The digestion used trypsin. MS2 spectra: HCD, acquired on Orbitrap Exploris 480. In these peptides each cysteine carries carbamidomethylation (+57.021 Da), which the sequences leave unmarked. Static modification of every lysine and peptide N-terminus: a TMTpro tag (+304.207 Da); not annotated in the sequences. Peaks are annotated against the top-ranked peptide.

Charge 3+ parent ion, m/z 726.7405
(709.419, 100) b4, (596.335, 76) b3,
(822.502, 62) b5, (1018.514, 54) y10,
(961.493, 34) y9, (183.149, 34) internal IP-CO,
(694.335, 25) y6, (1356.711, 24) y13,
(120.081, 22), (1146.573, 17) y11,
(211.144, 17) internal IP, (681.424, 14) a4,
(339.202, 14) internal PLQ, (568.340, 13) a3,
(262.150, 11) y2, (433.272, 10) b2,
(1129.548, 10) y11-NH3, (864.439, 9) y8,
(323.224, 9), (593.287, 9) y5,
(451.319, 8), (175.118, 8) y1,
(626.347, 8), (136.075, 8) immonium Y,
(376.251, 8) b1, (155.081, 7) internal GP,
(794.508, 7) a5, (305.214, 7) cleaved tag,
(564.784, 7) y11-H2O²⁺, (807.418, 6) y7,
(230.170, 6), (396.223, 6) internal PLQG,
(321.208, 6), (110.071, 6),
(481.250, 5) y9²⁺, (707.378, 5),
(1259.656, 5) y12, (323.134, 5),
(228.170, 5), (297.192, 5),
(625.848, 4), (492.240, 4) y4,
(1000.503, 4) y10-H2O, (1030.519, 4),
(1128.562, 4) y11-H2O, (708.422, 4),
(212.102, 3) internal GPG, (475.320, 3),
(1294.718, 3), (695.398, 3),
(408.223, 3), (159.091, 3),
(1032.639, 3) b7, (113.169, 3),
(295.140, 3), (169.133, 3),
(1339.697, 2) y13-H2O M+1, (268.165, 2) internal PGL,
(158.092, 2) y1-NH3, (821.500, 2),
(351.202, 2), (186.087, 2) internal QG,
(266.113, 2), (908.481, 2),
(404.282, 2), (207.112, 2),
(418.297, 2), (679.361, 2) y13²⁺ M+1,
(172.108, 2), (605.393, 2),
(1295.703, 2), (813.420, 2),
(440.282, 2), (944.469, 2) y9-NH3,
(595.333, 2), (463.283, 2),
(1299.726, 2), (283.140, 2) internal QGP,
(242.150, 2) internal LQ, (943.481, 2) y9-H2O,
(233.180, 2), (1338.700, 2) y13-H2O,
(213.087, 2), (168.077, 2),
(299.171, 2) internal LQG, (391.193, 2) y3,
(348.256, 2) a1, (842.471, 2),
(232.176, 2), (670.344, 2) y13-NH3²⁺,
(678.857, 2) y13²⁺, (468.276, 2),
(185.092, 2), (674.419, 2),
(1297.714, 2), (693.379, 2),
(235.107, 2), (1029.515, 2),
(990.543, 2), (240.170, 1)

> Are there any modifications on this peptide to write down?
No, none.

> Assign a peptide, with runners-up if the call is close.
#1 AGYIIPLQGPGLTTTESR: 0.99

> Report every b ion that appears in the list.
b1, b2, b3, b4, b5 and b7.

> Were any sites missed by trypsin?
No missed cleavages.

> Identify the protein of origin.
Lysosomal alpha-glucosidase (GAA, P10253), residues 820 to 837.

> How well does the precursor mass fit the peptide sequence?
Calculated m/z 726.7412 implies an error of -0.9 ppm.